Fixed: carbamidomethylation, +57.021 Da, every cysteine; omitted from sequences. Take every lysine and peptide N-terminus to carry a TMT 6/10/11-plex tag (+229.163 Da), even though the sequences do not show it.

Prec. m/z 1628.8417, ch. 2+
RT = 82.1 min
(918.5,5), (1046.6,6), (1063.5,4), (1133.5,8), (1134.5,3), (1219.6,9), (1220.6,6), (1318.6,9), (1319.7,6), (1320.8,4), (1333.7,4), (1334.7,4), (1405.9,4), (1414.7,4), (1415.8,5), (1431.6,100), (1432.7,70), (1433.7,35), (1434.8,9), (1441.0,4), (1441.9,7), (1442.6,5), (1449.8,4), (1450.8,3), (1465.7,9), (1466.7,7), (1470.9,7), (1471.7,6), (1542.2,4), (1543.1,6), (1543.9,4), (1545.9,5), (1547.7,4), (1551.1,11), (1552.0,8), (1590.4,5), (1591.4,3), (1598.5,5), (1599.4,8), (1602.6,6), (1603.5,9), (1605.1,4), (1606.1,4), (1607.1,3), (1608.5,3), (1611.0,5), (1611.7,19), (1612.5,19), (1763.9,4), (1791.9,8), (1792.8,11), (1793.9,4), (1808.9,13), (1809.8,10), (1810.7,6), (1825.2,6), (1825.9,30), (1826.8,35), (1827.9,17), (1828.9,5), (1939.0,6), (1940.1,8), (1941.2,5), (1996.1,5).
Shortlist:
1) SGPFGQIFRPDNFVFGQSGAGNNWAK 99%
Modifications: only the fixed ones
Molecular formula: C144[13C]8H220N38[15N]2O40
Precursor mass error: +2.1 ppm
Matched intensity: 59%
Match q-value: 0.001
Annotation: y6 918.5, b8 1063.5, y9 1133.5, y9+i 1134.5, b9 1219.6, b9+i 1220.6, y11 1318.6, y11+i 1319.7, b11-NH3 1414.7, b11 1431.6, b11+i 1432.7, y12 1465.7, y12+i 1466.7, y25²⁺ 1470.9, b12 1545.9, y13-NH3 1547.7, a14 1763.9, b14 1791.9, b14+i 1792.8, y15-NH3 1808.9, y15-NH3+i 1809.8, y15 1825.9, y15+i 1826.8, b15 1939.0, b15+i 1940.1, b16 1996.1

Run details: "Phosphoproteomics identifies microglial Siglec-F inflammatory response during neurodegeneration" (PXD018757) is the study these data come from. Species: Mus musculus. Conditions of this sample: method: TMT labelled, phosphopeptide enrichment, LC-MS/MS. The proteins had been digested by trypsin. Frag. method: CID. MS2 resolution: low (0.5 m/z tolerance).